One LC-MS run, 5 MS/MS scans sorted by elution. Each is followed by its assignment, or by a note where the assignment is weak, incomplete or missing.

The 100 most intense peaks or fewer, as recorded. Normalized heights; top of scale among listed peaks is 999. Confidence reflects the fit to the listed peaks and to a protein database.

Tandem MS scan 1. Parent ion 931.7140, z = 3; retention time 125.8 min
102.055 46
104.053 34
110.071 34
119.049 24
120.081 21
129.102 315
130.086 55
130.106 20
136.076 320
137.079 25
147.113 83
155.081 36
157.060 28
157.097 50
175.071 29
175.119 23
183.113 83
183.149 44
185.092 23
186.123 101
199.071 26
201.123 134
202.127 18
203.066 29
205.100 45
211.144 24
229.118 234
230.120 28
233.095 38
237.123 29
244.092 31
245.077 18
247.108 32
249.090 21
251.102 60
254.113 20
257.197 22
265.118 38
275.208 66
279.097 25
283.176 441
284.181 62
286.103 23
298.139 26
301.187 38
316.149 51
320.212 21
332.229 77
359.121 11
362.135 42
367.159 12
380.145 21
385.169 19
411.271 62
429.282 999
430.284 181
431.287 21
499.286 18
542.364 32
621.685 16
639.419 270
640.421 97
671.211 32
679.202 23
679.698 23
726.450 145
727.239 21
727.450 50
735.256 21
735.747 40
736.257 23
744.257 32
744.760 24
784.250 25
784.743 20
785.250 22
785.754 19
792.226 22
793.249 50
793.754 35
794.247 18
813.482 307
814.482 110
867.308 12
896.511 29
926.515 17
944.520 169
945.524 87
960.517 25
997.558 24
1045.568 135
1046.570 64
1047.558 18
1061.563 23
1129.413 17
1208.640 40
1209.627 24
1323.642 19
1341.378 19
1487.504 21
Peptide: LDSSEM[Oxidation]DHS[Phospho]ENEDYTMSSPLPGKK
Reliability: low, 60%
Could also be: LDSS[Phospho]EM[Oxidation]DHSENEDYTMSSPLPGKK (very low, 35%)
The fragments leave the site open.
From protein: Sister chromatid cohesion protein PDS5 homolog B (PDS5B, Q9NTI5)
Location: 1174-1197
Species: Homo sapiens
Identified fragments, assuming the first: Imm-E (102.055), Imm-M (104.053), Imm-H (110.071), y1-H2O (129.102), y1-NH3 (130.086), y1-H2O M+1 (130.106), Imm-Y (136.076), Imm-Y M+1 (137.079), y1 (147.113), internal PG (155.081), internal SS-H2O (157.060), internal SP-CO (157.097), internal SS (175.071), internal PL-CO (183.149), internal SP (185.092), internal GK (186.123), a2 (201.123), a2 M+1 (202.127), internal DS (203.066), internal TM-CO (205.100), internal PL (211.144), b2 (229.118), b2 M+1 (230.120), internal TM (233.095), internal YT-CO (237.123), internal EN (244.092), internal ED (245.077), internal YT-H2O (247.108), internal DY-CO (251.102), y2-H2O (257.197), internal YT (265.118), y2 (275.208), internal DY (279.097), internal PGK (283.176), internal PGK M+1 (284.181), b3-H2O (298.139), b3 (316.149), y6²⁺ (320.212), y3 (332.229), internal NED (359.121), internal DYT-H2O (362.135), internal DYT (380.145), b4-H2O (385.169), y4-H2O (411.271), y4 (429.282), y4 M+1 (430.284), y4 M+2 (431.287), y5 (542.364), y6 (639.419), y6 M+1 (640.421), b11²⁺ (671.211), y7 (726.450), y7 M+1 (727.450), b12²⁺ (735.747), b13-H3PO4²⁺ (744.257), b13-H3PO4²⁺ M+1 (744.760), b13-H2O²⁺ (784.250), b13²⁺ (793.249), b13²⁺ M+1 (793.754), y8 (813.482), y8 M+1 (814.482), y9-H2O (926.515), y9 (944.520), y9 M+1 (945.524), y10 (1045.568), y10 M+1 (1046.570), b10-H3PO4 (1129.413), y11 (1208.640), b13-H3PO4 (1487.504)

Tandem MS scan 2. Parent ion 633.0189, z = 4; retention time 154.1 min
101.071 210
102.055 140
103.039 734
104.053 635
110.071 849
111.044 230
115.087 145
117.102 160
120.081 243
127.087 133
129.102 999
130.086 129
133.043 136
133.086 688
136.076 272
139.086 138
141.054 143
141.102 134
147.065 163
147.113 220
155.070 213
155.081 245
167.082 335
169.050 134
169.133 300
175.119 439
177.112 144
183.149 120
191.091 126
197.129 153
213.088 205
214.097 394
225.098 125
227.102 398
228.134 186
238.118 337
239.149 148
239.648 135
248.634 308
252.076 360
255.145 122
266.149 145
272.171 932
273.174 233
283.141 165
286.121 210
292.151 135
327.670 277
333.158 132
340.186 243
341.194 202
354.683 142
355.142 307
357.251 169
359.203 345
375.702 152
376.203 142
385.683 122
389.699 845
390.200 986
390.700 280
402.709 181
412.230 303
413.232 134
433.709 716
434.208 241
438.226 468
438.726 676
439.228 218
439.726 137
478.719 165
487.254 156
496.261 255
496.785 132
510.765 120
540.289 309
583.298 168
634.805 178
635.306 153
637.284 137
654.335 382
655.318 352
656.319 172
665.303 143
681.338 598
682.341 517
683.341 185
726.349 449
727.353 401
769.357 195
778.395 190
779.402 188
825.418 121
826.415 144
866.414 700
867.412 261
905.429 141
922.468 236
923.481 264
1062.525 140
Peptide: MPGMS[Phospho]PANPSLHS[Phospho]PVPDASHSPR
Reliability: medium, 80%
Could also be: MPGMSPANPS[Phospho]LHS[Phospho]PVPDASHSPR (very low, 15%)
The fragments leave the site open.
From protein: Mediator of RNA polymerase II transcription subunit 14 (MED14, O60244)
Location: 1124-1146
Species: Homo sapiens
Identified fragments, assuming the first: Imm-M (104.053), Imm-H (110.071), y1 (175.119), y4²⁺ (248.634), y2-NH3 (255.145), y2 (272.171), y2 M+1 (273.174), y5-H2O²⁺ (283.141), b3 (286.121), y5²⁺ (292.151), y6²⁺ (327.670), y3-H2O (341.194), y3 (359.203), y8²⁺ (433.709), y8²⁺ M+1 (434.208), y4 (496.261), y5 (583.298), y12-H3PO4²⁺ (634.805), y12-H3PO4²⁺ M+1 (635.306), y6 (654.335), y7 (769.357), y8 (866.414), y8 M+1 (867.412), y10 (1062.525)

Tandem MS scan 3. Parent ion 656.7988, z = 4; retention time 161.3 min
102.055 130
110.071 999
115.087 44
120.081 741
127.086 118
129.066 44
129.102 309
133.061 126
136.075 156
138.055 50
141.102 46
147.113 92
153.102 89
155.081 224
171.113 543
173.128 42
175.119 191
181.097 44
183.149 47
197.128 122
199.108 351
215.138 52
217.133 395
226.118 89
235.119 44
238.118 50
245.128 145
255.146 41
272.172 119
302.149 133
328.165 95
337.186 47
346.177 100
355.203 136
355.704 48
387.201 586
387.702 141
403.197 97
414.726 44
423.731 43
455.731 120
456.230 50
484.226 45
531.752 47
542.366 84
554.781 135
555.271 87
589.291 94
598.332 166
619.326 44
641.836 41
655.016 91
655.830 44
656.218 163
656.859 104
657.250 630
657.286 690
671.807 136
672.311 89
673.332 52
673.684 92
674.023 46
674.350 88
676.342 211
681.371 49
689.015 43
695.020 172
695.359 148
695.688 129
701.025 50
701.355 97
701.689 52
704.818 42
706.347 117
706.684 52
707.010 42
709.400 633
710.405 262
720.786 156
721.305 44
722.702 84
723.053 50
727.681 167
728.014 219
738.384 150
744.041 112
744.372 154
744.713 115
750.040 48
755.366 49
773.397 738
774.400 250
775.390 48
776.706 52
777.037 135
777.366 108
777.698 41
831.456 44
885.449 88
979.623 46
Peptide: TPFGPLS[Phospho]SRSAPAS[Phospho]PTHPGLM[Oxidation]SPR
Reliability: low, 40%
Could also be: TPFGPLSSRS[Phospho]APAS[Phospho]PTHPGLM[Oxidation]SPR (very low, 30%); TPFGPLSS[Phospho]RSAPAS[Phospho]PTHPGLM[Oxidation]SPR (very low, 25%)
The fragments leave the site open.
From protein: Forkhead box protein K1 (FOXK1, P85037)
Location: 407-430
Species: Homo sapiens
Identified fragments, assuming the first: Imm-H (110.071), Imm-F (120.081), internal GP-CO (127.086), internal GP (155.081), a2 (171.113), y1 (175.119), b2-H2O (181.097), b2 (199.108), internal PF-CO (217.133), internal HP (235.119), internal PF (245.128), y2-NH3 (255.146), y2 (272.172), internal PFG (302.149), b3-H2O (328.165), b3 (346.177), y7-CH4SO²⁺ (355.203), y7-CH4SO²⁺ M+1 (355.704), y7²⁺ (387.201), y7²⁺ M+1 (387.702), b4 (403.197), y8-CH4SO²⁺ (423.731), y8²⁺ (455.731), y8²⁺ M+1 (456.230), y10²⁺ (554.781), y11-H3PO4²⁺ (589.291), y5 (619.326), y13-H3PO4²⁺ (673.332), y6 (676.342), y7-CH4SO (709.400), y7-CH4SO M+1 (710.405), y7 (773.397), y7 M+1 (774.400)

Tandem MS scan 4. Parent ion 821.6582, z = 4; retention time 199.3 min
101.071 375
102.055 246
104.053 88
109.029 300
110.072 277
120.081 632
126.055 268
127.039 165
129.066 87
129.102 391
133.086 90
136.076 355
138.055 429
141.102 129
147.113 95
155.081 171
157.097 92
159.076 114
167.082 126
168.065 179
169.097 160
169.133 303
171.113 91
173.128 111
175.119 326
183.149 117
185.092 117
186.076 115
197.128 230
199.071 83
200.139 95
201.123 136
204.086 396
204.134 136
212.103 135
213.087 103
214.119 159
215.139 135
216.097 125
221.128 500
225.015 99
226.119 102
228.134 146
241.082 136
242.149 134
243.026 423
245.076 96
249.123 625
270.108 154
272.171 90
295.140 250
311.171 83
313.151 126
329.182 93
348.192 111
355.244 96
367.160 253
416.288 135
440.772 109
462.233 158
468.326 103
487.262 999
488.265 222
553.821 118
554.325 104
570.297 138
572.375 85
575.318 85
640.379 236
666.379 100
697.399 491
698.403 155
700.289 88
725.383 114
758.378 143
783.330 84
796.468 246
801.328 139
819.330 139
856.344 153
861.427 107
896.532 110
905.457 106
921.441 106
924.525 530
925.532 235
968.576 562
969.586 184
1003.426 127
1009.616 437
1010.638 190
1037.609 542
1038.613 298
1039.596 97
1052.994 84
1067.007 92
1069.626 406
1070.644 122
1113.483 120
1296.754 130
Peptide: RVVLGDGVQLPPGDYSTTPGGTLFSTT[Phospho]PGGTR
Reliability: medium, 80%
Could also be: none of these (very low, 20%)
Identified fragments: Imm-Q (101.071), b2-NH3²⁺ (120.081), Imm-Y (136.076), y1 (175.119), internal PGG (212.103), internal GGT (216.097), internal PGD (270.108), internal TPGG (313.151), internal GGTL (329.182), internal LFS (348.192), b3 (355.244), internal PPGD (367.160), b4 (468.326), y5 (487.262), y5 M+1 (488.265), y6-H3PO4 (570.297), b6 (640.379), b7 (697.399), b7 M+1 (698.403), y8-H3PO4 (758.378), b8 (796.468), a9 (896.532), b9 (924.525), b9 M+1 (925.532), y9 (1003.426), a10 (1009.616), b10 (1037.609), b10 M+1 (1038.613)

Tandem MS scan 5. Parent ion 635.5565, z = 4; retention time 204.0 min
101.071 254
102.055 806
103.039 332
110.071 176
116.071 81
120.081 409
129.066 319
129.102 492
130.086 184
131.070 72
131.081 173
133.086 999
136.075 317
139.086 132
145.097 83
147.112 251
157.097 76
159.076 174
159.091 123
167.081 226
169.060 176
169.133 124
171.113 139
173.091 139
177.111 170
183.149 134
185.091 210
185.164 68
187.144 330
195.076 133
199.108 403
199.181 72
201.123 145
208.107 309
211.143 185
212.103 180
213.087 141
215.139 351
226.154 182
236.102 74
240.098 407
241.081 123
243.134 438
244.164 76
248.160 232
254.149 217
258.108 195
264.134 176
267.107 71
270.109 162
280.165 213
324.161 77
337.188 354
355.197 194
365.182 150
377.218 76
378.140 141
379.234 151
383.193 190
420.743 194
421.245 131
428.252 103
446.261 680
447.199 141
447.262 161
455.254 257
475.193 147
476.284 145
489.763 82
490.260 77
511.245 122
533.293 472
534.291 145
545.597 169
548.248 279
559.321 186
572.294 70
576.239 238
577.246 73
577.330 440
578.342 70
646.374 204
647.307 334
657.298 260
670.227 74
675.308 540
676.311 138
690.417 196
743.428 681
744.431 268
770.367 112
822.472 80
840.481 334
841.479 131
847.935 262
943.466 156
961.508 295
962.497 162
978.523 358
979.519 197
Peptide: TPS[Phospho]PLVLEGTIEQSS[Phospho]PPLSPTTK
Reliability: fairly high, 85%
Could also be: TPS[Phospho]PLVLEGTIEQS[Phospho]SPPLSPTTK (very low, 10%)
The fragments leave the site open.
Modifications: phosphorylation on S3 and phosphorylation on S15
Intensity explained: 41%
From protein: Lymphocyte-specific protein 1 (LSP1, P33241)
Location: 175-197
Species: Homo sapiens
Order not shown by the fragments: T1-P2, S3-L5, L7-S15, P20-T21
Identified fragments, assuming the first: Imm-Q (101.071), Imm-E (102.055), y2-NH3²⁺ (116.071), y1-H2O (129.102), y1-NH3 (130.086), y1 (147.112), a2 (171.113), b2 (199.108), y2 (248.160), b4-H3PO4 (365.182), internal S[Phospho]PL (378.140), y8²⁺ (420.743), y8²⁺ M+1 (421.245), y4-H2O (428.252), y4 (446.261), y4 M+1 (447.262), y9-H3PO4²⁺ (455.254), internal PS[Phospho]PL (475.193), y5 (533.293), a5 (548.248), b5 (576.239), b5 M+1 (577.246), b6-H3PO4 (577.330), y6 (646.374), b6-H2O (657.298), b6 (675.308), b6 M+1 (676.311), b7-H3PO4 (690.417), y7 (743.428), y7 M+1 (744.431), y8-H2O (822.472), y8 (840.481), y8 M+1 (841.479)

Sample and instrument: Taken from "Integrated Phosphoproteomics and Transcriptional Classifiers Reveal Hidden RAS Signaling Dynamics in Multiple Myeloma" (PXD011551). Source organism: Homo sapiens. Sample conditions: health: multiple myeloma; strain: AMO-1; extract: phosphopeptide enrichment (Fe3+-IMAC). Proteins were digested with trypsin. These are HCD spectra acquired on Q Exactive Plus.